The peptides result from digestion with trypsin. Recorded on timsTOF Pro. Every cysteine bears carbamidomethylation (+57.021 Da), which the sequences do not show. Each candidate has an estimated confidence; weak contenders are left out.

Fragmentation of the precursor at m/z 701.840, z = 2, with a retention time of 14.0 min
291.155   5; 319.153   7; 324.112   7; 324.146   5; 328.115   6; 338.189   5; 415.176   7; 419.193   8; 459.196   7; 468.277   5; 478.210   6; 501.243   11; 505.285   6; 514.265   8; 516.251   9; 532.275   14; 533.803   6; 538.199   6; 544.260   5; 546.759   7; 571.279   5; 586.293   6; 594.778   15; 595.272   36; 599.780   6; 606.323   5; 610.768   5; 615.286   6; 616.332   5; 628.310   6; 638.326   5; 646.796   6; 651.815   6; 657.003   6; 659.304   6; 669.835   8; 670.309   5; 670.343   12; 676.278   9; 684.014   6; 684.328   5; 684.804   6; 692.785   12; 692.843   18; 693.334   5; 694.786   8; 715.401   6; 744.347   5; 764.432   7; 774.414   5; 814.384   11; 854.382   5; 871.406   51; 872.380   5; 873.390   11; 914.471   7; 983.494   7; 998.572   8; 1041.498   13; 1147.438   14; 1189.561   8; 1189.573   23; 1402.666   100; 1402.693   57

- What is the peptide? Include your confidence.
  #1 TLM[+15.9949]GIGAQNYYR, confident

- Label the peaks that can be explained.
  y2	338.189
b4	419.193
b5-64	468.277
y3	501.243
b5-18	514.265
b5	532.275
y10^2	594.778
y4	615.286
prec-18^2	692.843
prec-17^2	693.334
y6	814.384
y7-17	854.382
y7	871.406
y9	1041.498
prec	1402.666

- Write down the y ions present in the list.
  y2, y3, y4, y6, y7, y9 and y10.

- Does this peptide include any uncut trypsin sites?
  Missed cleavages: none.